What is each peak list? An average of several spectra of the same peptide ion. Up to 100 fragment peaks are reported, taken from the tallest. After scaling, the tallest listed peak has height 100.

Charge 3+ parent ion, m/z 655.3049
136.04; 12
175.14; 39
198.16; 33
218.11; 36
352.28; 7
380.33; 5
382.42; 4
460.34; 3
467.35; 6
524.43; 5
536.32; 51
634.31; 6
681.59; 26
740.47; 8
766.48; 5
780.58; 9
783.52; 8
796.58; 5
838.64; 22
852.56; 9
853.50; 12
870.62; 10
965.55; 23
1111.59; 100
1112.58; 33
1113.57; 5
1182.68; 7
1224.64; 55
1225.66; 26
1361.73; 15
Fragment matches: 175.14 = y1 +R, 536.32 = y4 +DMD, 1111.59 = y9, 1224.64 = y10 +L, 1361.73 = y11 +H, 681.59 = y11++, 838.64 = y14++ +VNT, 218.11 = b2 +GC(+57.02), 740.47 = b7, 853.50 = b8 +L, 634.31 = y5-NH3, 1182.68 = b11-H2O, 1112.58 = y9 13C, 1225.66 = y10 13C
ID: GC(+57.02)AVNTHLFSLIDDMDR, 99%
Elemental formula: C82H130N24O28S2
Theoretical neutral mass: 1962.8928 Da
Matched intensity: 75%
Protein match: Pyruvate, phosphate dikinase regulatory protein, chloroplastic (PDRP1, Q195N6)
Species: Zea mays
Order taken from the database: G1-C2, V4-T6, F9-D13, D14-D16

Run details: Derived from Zea mays. Fragmentation mode: HCD. Fragment tolerance: 0.5 m/z.